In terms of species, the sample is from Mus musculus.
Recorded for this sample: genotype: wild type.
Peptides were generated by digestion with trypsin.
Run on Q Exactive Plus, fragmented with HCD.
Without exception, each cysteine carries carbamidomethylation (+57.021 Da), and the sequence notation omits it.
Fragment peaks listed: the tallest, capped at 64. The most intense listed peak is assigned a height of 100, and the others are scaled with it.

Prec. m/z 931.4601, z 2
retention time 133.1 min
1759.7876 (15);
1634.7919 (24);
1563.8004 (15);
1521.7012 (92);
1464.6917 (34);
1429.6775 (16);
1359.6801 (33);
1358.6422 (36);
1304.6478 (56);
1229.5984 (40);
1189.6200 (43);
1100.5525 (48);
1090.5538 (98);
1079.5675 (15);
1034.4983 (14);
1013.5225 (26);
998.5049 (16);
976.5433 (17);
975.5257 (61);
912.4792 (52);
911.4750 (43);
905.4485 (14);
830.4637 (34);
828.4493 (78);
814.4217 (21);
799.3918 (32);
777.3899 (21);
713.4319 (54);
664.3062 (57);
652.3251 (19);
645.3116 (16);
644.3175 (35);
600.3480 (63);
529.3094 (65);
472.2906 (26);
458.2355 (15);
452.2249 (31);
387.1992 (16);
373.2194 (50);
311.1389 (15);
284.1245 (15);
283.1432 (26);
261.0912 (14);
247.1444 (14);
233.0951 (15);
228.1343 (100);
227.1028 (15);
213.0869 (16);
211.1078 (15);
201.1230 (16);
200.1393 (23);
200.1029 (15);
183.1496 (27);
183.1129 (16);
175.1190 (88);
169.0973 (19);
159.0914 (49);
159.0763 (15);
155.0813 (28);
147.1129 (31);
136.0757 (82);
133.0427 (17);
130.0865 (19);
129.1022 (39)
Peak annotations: 228.1343 b2; 1090.5538 y10; 1521.7012 y14; 175.1190 y1; 529.3094 y5; 600.3480 y6; 975.5257 y9; 1304.6478 y12; 713.4319 y7; 1189.6200 y11; 644.3175 y12-NH3^2; 1464.6917 y13; 155.0813 int GP; 472.2906 y4; 1634.7919 y15; 200.1393 a2; 133.0427 imm. C(cam); 183.1129 int SI-H2O; 201.1230 int SI; 211.1078 b2-NH3
Best match: INLGCDVDFDIAGPSIR - 99%
Modifications: only the fixed ones; Matched intensity: 44%; Bond coverage: 12 of 16; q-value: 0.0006; From protein: Non-selective voltage-gated ion channel VDAC1 (Vdac1, Q60932); Protein positions: 136-152; Species: Mus musculus; Observed mass: 1860.906 Da; Stretches of unproven order: I1-N2, F9-D10, P14-I16